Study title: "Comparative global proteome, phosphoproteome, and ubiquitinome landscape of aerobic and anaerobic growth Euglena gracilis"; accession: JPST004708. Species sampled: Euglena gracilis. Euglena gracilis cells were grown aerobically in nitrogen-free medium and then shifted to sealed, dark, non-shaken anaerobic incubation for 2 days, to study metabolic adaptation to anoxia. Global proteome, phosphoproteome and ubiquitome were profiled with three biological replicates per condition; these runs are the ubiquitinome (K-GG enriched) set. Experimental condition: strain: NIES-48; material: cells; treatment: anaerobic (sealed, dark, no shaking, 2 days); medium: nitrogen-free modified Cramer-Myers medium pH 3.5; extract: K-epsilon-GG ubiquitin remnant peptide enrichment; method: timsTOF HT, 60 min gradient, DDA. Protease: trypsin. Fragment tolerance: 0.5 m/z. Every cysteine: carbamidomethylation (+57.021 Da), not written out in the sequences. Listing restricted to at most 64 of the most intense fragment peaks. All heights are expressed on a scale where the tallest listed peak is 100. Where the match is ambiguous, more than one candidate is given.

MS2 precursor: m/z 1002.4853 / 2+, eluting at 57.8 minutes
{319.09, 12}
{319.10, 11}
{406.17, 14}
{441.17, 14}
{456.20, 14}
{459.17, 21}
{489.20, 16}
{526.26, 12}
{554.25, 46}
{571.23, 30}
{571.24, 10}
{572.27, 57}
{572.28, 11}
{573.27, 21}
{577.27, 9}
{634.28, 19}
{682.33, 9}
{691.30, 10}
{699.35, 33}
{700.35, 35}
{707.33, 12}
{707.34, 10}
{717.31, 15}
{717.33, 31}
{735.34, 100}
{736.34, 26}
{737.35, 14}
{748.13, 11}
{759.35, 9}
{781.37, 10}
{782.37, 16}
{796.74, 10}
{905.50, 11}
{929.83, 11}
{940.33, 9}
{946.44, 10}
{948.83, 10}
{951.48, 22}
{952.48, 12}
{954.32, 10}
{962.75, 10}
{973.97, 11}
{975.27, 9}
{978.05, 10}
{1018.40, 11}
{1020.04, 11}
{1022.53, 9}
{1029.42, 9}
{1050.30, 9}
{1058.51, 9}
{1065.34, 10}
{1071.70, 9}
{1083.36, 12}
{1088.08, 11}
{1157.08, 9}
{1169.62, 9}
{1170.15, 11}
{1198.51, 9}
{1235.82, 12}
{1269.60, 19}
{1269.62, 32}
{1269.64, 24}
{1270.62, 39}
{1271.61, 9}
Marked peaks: y3 319.09; b4-H2O 441.17; b4 459.17; y5 489.20; b5-H2O 554.25; b5 572.27; y7-NH3 682.33; y7 699.35; a6 707.33; b6-H2O 717.33; b6 735.34; b6 13C 736.34; b9 946.44; y10 1058.51; y13 1269.62
Best candidate: ELDTLYPGGPFDPLGLAND
Match confidence: fair, 75%
Next best: none found
Measured neutral mass: 2002.956 Da